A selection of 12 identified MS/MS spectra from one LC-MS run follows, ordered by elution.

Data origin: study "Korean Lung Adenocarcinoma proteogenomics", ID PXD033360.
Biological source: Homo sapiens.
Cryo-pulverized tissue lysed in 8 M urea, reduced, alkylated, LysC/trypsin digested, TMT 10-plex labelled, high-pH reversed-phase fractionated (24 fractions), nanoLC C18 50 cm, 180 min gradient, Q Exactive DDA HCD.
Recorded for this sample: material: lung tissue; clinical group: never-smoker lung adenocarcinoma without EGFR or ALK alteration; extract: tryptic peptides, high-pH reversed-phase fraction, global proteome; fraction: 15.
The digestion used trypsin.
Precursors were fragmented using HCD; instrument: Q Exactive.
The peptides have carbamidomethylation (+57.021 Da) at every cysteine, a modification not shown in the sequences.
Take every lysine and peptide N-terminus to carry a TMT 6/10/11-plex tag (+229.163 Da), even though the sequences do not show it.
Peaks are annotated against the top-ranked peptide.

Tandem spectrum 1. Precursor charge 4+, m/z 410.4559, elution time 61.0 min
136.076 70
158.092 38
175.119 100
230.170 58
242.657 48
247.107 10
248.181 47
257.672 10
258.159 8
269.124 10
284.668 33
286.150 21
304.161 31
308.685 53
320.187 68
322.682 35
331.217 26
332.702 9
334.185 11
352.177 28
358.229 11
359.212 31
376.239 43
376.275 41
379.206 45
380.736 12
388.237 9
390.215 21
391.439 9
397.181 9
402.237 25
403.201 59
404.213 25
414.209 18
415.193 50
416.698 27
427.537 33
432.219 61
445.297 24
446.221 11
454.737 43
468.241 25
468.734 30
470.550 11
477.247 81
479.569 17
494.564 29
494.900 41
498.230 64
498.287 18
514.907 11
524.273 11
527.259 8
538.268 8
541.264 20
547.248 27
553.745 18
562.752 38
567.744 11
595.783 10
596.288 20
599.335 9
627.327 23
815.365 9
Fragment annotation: 136.076 (immonium Y), 158.092 (y1-NH3), 175.119 (y1), 230.170 (whole tag), 258.159 (b2++), 286.150 (y2-H2O), 304.161 (y2), 322.682 (b3++), 331.217 (a1), 352.177 (y5++), 359.212 (b1), 403.201 (b7+++), 404.213 (b4++), 414.209 (y3-H2O), 415.193 (y3-NH3), 416.698 (y6++), 427.537 (y9+++), 432.219 (y3), 468.734 (b5++), 498.230 (y7++), 498.287 (b2-NH3), 538.268 (b6-NH3++), 547.248 (y4), 553.745 (y8-H2O++), 562.752 (y8++), 595.783 (b7-NH3++), 627.327 (b3-NH3), 815.365 (y6-NH3)
Proposed peptides: {"EREYERDQER": 0.99}
PTMs: only the fixed ones
Chemical formula: C64[13C]4H108N21[15N]O25
Monoisotopic mass: 1637.7961 Da
Backbone bonds with an ion: 9 of 9
Precursor neutral mass: 1637.794 Da

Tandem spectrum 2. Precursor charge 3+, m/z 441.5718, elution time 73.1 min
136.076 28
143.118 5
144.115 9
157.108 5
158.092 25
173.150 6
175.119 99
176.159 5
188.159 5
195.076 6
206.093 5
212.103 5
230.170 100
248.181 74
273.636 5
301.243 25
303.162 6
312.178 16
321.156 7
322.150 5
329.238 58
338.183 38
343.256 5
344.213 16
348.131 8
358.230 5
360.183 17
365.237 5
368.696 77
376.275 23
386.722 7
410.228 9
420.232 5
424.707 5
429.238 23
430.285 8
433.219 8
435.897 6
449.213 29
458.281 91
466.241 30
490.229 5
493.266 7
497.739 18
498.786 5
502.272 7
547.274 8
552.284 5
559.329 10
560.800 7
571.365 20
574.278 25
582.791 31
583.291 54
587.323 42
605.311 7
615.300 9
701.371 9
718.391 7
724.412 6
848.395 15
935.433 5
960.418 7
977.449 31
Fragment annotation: 136.076 (immonium Y), 157.108 (y1-H2O), 158.092 (y1-NH3), 175.119 (y1), 230.170 (whole tag), 301.243 (a1), 303.162 (y4-NH3++), 321.156 (y2-NH3), 329.238 (b1), 338.183 (y2), 360.183 (y5-NH3++), 368.696 (y5++), 420.232 (b5-H2O++), 424.707 (y6-NH3++), 429.238 (b5++), 430.285 (a2), 433.219 (y6++), 435.897 (precursor-NH3+++), 449.213 (y3-NH3), 458.281 (b2), 466.241 (y3), 493.266 (b6++), 497.739 (y7++), 559.329 (a3), 587.323 (b3), 605.311 (y4-NH3), 701.371 (b4), 848.395 (y6-NH3), 977.449 (y7-NH3)
Proposed peptides: {"VEENRQYR": 0.99}
PTMs: only the fixed ones
Chemical formula: C53[13C]4H92N17[15N]O18
Monoisotopic mass: 1321.6942 Da
Backbone bonds with an ion: 7 of 7
Precursor neutral mass: 1321.694 Da

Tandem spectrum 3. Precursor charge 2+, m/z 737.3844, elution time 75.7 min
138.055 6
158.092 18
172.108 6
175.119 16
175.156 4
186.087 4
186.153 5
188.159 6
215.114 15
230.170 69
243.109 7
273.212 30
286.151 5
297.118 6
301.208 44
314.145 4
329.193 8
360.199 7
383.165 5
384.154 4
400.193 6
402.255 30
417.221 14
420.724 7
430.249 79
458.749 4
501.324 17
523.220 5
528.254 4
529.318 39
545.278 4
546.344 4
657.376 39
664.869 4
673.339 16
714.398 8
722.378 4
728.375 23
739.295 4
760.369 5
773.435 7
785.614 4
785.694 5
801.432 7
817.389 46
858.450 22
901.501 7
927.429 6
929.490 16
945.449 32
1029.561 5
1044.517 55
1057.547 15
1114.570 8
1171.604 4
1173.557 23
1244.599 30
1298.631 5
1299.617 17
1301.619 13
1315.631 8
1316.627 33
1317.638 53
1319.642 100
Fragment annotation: 158.092 (y1-NH3), 175.119 (y1), 186.087 (QG internal), 215.114 (y2-NH3), 230.170 (whole tag), 243.109 (QGG internal), 273.212 (a1), 286.151 (y3-NH3), 301.208 (b1), 314.145 (GAQG internal), 360.199 (y4), 400.193 (y5-NH3), 402.255 (a2), 417.221 (y5), 430.249 (b2), 501.324 (a3), 528.254 (y6-NH3), 529.318 (b3), 545.278 (y6), 657.376 (b4), 673.339 (y8), 714.398 (b5), 728.375 (precursor-H2O++), 760.369 (y9), 773.435 (a6), 801.432 (b6), 817.389 (y10), 858.450 (b7), 929.490 (b8), 945.449 (y11), 1044.517 (y12), 1057.547 (b9), 1114.570 (b10), 1173.557 (y13)
Proposed peptides: {"AEVQGSGAQGGAGR": 0.99}
PTMs: only the fixed ones
Chemical formula: C56[13C]4H101N20[15N]O22
Monoisotopic mass: 1472.7535 Da
Backbone bonds with an ion: 11 of 13
Precursor neutral mass: 1472.754 Da

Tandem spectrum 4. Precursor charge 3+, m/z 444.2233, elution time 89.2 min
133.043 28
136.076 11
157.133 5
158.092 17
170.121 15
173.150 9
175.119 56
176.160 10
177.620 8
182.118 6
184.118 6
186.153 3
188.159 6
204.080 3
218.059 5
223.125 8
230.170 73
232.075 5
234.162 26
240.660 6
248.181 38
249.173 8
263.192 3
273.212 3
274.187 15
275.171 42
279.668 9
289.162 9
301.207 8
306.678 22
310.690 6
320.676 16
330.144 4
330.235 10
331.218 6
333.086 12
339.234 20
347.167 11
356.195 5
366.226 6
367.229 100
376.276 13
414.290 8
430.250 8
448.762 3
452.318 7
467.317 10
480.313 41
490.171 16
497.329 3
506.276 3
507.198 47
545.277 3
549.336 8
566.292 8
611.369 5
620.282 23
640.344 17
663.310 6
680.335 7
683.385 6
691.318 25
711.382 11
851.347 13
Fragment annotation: 133.043 (immonium C(cam)), 158.092 (y1-NH3), 175.119 (y1), 184.118 (b1++), 204.080 (CA-CO internal), 218.059 (CG internal), 230.170 (whole tag), 232.075 (CA internal), 240.660 (b2++), 320.676 (b3++), 330.144 (y3-NH3), 333.086 (CGD internal), 339.234 (a1), 347.167 (y3), 356.195 (b4++), 367.229 (b1), 452.318 (a2), 480.313 (b2), 490.171 (y4-NH3), 507.198 (y4), 620.282 (y5), 640.344 (b3), 683.385 (a4), 691.318 (y6), 711.382 (b4), 851.347 (y7)
Proposed peptides: {"HICAICGDR": 0.99}
PTMs: only the fixed ones
Chemical formula: C51[13C]4H92N17[15N]O16S2
Monoisotopic mass: 1329.6485 Da
Backbone bonds with an ion: 7 of 8
Precursor neutral mass: 1329.648 Da

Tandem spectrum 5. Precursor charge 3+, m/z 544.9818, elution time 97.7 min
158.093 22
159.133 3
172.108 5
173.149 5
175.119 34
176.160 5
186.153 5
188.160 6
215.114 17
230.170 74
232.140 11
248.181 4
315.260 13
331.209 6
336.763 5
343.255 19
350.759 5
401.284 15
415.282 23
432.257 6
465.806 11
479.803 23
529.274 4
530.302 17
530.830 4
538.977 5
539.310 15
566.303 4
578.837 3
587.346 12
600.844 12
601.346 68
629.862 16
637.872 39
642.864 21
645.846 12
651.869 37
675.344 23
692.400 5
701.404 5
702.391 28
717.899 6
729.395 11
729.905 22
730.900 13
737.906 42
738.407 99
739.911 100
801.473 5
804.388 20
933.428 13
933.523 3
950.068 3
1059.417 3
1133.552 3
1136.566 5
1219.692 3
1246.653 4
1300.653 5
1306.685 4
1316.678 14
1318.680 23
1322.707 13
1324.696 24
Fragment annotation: 158.093 (y1-NH3), 175.119 (y1), 215.114 (y2-NH3), 230.170 (whole tag), 232.140 (y2), 315.260 (a1), 331.209 (y3), 343.255 (b1), 350.759 (b2++), 415.282 (b3++), 432.257 (y4), 479.803 (b4++), 529.274 (y5-NH3), 538.977 (precursor-H2O+++), 539.310 (precursor-NH3+++), 601.346 (b6++), 642.864 (b7-H2O++), 645.846 (y9++), 651.869 (b7++), 675.344 (y6), 692.400 (b8-H2O++), 701.404 (b8++), 804.388 (y7), 933.428 (y8)
Proposed peptides: {"LKEEENTVGR": 0.99}
PTMs: only the fixed ones
Chemical formula: C64[13C]8H123N17[15N]2O23
Monoisotopic mass: 1631.9248 Da
Backbone bonds with an ion: 8 of 9
Precursor neutral mass: 1631.924 Da

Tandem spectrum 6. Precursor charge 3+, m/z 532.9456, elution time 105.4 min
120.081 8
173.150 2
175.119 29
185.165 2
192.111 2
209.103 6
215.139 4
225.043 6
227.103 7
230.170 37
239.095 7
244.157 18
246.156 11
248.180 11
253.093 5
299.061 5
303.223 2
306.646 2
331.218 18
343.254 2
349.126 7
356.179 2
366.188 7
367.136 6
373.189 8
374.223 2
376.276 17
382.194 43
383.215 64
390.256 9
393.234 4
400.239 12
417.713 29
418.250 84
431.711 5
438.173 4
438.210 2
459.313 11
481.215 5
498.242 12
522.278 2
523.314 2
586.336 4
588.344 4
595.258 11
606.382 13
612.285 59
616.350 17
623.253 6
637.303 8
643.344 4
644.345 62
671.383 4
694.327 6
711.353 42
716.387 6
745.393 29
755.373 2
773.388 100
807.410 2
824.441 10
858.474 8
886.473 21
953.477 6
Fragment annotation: 175.119 (y1), 192.111 (y3++), 209.103 (HA internal), 227.103 (PE internal), 230.170 (whole tag), 246.156 (y2), 253.093 (DH internal), 303.223 (a1), 306.646 (y5++), 331.218 (b1), 356.179 (y6++), 366.188 (y3-NH3), 367.136 (NDH internal), 383.215 (y3), 390.256 (a2), 400.239 (b2-H2O), 418.250 (b2), 438.173 (NDHA internal), 481.215 (y4-NH3), 498.242 (y4), 595.258 (y5-NH3), 612.285 (y5), 616.350 (a4), 644.345 (b4), 694.327 (y6-NH3), 711.353 (y6), 745.393 (a5), 755.373 (b5-H2O), 773.388 (b5), 807.410 (y7-NH3), 824.441 (y7), 858.474 (a6), 886.473 (b6), 953.477 (y8)
Proposed peptides: {"TSPEELVNDHAR": 0.99}
PTMs: only the fixed ones
Chemical formula: C64[13C]4H110N19[15N]O24
Monoisotopic mass: 1595.8106 Da
Backbone bonds with an ion: 10 of 11
Precursor neutral mass: 1595.815 Da

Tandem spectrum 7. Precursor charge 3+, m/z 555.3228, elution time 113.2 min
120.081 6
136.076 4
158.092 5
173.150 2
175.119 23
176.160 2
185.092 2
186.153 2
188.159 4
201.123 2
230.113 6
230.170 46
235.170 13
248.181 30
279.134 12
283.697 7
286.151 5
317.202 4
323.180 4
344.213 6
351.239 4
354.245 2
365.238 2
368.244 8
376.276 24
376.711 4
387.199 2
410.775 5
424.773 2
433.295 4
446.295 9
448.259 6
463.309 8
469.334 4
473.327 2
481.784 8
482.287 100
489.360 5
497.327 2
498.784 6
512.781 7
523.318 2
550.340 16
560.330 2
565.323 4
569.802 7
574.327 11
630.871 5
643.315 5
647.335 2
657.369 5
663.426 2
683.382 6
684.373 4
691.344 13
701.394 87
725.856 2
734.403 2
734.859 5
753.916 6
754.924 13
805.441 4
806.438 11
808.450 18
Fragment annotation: 120.081 (immonium F), 158.092 (y1-NH3), 175.119 (y1), 185.092 (PS internal), 201.123 (SL internal), 230.113 (TQ internal), 230.170 (whole tag), 286.151 (y2-NH3), 344.213 (b1), 351.239 (b2++), 387.199 (y3-NH3), 424.773 (b3++), 482.287 (b4++), 565.323 (b6-H2O++), 574.327 (b6++), 630.871 (b7++), 683.382 (y6-H2O), 684.373 (y6-NH3), 701.394 (y6)
Proposed peptides: {"NKFDPSLTQR": 0.99}
PTMs: only the fixed ones
Chemical formula: C68[13C]8H124N18[15N]2O21
Monoisotopic mass: 1662.9459 Da
Backbone bonds with an ion: 7 of 9
Precursor neutral mass: 1662.947 Da

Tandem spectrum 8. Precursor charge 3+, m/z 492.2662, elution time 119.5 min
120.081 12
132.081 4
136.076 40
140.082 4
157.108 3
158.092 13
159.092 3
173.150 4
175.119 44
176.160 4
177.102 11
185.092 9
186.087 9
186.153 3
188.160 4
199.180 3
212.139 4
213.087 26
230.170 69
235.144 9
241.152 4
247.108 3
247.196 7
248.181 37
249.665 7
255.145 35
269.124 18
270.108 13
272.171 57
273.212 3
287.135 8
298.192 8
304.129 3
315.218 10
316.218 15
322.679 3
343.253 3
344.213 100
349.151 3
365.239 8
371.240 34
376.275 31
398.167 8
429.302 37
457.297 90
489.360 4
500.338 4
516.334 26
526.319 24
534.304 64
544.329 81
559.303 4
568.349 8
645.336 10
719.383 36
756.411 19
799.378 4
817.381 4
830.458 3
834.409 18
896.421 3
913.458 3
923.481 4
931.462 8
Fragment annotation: 136.076 (immonium Y), 157.108 (y1-H2O), 158.092 (y1-NH3), 175.119 (y1), 185.092 (SP internal), 186.087 (GQ internal), 213.087 (PD internal), 230.170 (whole tag), 255.145 (y2-NH3), 270.108 (PDG internal), 272.171 (y2), 316.218 (a1), 344.213 (b1), 349.151 (GQY internal), 371.240 (y3), 398.167 (PDGQ internal), 429.302 (a2), 457.297 (b2), 516.334 (a3), 526.319 (b3-H2O), 534.304 (y4), 544.329 (b3), 645.336 (y5-NH3), 719.383 (y6), 756.411 (b5), 817.381 (y7-NH3), 834.409 (y7), 913.458 (y8-H2O), 923.481 (b7-H2O), 931.462 (y8)
Proposed peptides: {"NLSPDGQYVPR": 0.99}
PTMs: only the fixed ones
Chemical formula: C62[13C]4H104N17[15N]O20
Monoisotopic mass: 1473.7779 Da
Backbone bonds with an ion: 9 of 10
Precursor neutral mass: 1473.777 Da

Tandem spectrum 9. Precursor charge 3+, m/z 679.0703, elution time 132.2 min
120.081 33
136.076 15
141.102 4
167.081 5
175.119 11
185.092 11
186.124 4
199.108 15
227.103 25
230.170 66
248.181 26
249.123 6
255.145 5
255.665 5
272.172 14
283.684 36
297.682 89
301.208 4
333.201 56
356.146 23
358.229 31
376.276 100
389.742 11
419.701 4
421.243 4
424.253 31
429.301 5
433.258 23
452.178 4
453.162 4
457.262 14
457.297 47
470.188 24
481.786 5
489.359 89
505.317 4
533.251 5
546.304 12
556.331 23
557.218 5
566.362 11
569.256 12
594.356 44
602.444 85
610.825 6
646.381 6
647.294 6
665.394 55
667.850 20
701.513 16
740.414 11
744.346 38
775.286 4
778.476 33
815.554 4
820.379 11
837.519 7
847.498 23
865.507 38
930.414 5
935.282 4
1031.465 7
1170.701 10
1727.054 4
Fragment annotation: 167.081 (SP-H2O internal), 185.092 (SP internal), 199.108 (PE-CO internal), 227.103 (PE internal), 230.170 (whole tag), 297.682 (b3++), 333.201 (b4++), 356.146 (PEE internal), 358.229 (b1), 376.276 (y1), 389.742 (b5++), 424.253 (b6-H2O++), 429.301 (a2), 433.258 (b6++), 457.297 (b2), 470.188 (PEEN internal), 481.786 (b7++), 489.359 (y2), 546.304 (b8++), 566.362 (a3), 569.256 (PEENV internal), 594.356 (b3), 602.444 (y3), 610.825 (b9++), 665.394 (b4), 667.850 (b10++), 701.513 (y4), 778.476 (b5), 815.554 (y5), 837.519 (a6), 847.498 (b6-H2O), 865.507 (b6), 1170.701 (y8)
Proposed peptides: {"QVHALSPEENVIIK": 0.99}
PTMs: only the fixed ones
Chemical formula: C86[13C]8H157N21[15N]2O26
Monoisotopic mass: 2034.1879 Da
Backbone bonds with an ion: 13 of 13
Precursor neutral mass: 2034.189 Da

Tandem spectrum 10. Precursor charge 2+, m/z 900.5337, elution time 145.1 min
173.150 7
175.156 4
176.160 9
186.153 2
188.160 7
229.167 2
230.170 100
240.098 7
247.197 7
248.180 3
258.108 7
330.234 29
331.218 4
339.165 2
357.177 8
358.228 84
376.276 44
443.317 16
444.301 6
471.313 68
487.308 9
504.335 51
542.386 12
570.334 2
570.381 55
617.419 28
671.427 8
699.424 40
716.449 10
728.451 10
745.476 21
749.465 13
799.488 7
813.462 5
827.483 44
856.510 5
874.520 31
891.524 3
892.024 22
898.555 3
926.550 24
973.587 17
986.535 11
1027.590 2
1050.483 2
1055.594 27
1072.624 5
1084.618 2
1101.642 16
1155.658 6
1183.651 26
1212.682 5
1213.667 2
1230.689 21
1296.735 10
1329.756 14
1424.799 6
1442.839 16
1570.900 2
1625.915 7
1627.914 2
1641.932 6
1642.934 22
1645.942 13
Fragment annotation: 230.170 (whole tag), 240.098 (EQ-H2O internal), 258.108 (EQ internal), 330.234 (a1), 339.165 (VEQ-H2O internal), 357.177 (VEQ internal), 358.228 (b1), 376.276 (y1), 443.317 (a2), 471.313 (b2), 487.308 (y2-NH3), 504.335 (y2), 542.386 (a3), 570.381 (b3), 617.419 (y3), 671.427 (a4), 699.424 (b4), 728.451 (y4-NH3), 745.476 (y4), 799.488 (a5), 827.483 (b5), 856.510 (y5-H2O), 874.520 (y5), 891.524 (precursor-H2O++), 892.024 (precursor-NH3++), 898.555 (a6), 926.550 (b6), 973.587 (y6), 1055.594 (b7), 1084.618 (y7-NH3), 1101.642 (y7), 1155.658 (a8), 1183.651 (b8), 1212.682 (y8-H2O), 1213.667 (y8-NH3), 1230.689 (y8), 1296.735 (b9), 1329.756 (y9), 1424.799 (b10), 1442.839 (y10)
Proposed peptides: {"QLVEQVEQIQK": 0.99}
PTMs: only the fixed ones
Chemical formula: C74[13C]8H140N18[15N]2O24
Monoisotopic mass: 1799.0558 Da
Backbone bonds with an ion: 10 of 10
Precursor neutral mass: 1799.053 Da

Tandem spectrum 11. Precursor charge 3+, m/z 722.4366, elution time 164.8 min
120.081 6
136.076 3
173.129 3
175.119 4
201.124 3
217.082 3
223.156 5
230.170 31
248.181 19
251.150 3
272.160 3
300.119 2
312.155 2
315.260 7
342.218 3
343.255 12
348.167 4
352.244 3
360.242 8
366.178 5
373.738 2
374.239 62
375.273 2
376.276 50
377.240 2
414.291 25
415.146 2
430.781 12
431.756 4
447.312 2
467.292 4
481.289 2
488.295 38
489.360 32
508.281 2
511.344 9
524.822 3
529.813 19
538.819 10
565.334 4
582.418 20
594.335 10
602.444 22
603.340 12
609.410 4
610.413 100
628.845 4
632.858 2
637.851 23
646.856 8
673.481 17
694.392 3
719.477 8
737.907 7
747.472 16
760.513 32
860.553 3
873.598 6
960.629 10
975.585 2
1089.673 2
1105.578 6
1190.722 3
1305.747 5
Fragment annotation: 173.129 (SI-CO internal), 201.124 (SI internal), 217.082 (DT internal), 223.156 (HI-CO internal), 230.170 (whole tag), 251.150 (HI internal), 272.160 (ISA internal), 315.260 (a1), 343.255 (b1), 366.178 (HID internal), 374.239 (b5++), 376.276 (y1), 414.291 (b2), 430.781 (b6++), 488.295 (b7++), 489.360 (y2), 511.344 (b3), 529.813 (b8-H2O++), 538.819 (b8++), 582.418 (a4), 594.335 (b9-H2O++), 602.444 (y3), 603.340 (b9++), 610.413 (b4), 637.851 (b10-H2O++), 646.856 (b10++), 673.481 (y4), 694.392 (b11-H2O++), 719.477 (a5), 737.907 (b12-H2O++), 747.472 (b5), 760.513 (y5), 860.553 (b6), 873.598 (y6), 960.629 (y7), 975.585 (b7), 1089.673 (y8), 1190.722 (y9), 1305.747 (y10)
Proposed peptides: {"IAPVHIDTESISALIK": 0.99}
PTMs: only the fixed ones
Chemical formula: C93[13C]8H171N21[15N]2O28
Monoisotopic mass: 2164.2873 Da
Backbone bonds with an ion: 15 of 15
Precursor neutral mass: 2164.288 Da

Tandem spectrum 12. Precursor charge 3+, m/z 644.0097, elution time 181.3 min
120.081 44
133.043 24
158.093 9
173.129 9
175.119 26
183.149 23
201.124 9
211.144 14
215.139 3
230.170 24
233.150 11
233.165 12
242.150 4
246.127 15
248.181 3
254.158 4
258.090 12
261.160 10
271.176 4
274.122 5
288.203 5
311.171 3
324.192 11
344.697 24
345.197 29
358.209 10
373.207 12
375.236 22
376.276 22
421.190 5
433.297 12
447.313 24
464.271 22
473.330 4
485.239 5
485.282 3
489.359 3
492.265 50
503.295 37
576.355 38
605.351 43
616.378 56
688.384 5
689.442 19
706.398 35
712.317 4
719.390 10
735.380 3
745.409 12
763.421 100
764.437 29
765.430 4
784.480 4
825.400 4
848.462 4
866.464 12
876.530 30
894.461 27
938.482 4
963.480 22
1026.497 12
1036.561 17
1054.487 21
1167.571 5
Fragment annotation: 120.081 (immonium F), 133.043 (immonium C(cam)), 158.093 (y1-NH3), 173.129 (SL-CO internal), 175.119 (y1), 201.124 (SL internal), 215.139 (LT internal), 230.170 (whole tag), 233.165 (FL-CO internal), 242.150 (LQ internal), 246.127 (CL-CO internal), 261.160 (FL internal), 271.176 (y2-NH3), 274.122 (CL internal), 288.203 (y2), 345.197 (b1), 358.209 (y3-NH3), 375.236 (y3), 421.190 (CLF internal), 464.271 (a2), 485.282 (y4-H2O), 492.265 (b2), 503.295 (y4), 605.351 (b3), 616.378 (y5), 688.384 (b4-H2O), 706.398 (b4), 745.409 (b5-H2O), 763.421 (b5), 866.464 (a6), 876.530 (y7), 894.461 (b6), 1026.497 (a7), 1036.561 (y8), 1054.487 (b7), 1167.571 (b8)
Proposed peptides: {"DFLTGMCLFLQSLR": 0.99}
PTMs: only the fixed ones
Chemical formula: C84[13C]4H141N20[15N]O23S2
Monoisotopic mass: 1929.0055 Da
Backbone bonds with an ion: 13 of 13
Precursor neutral mass: 1929.007 Da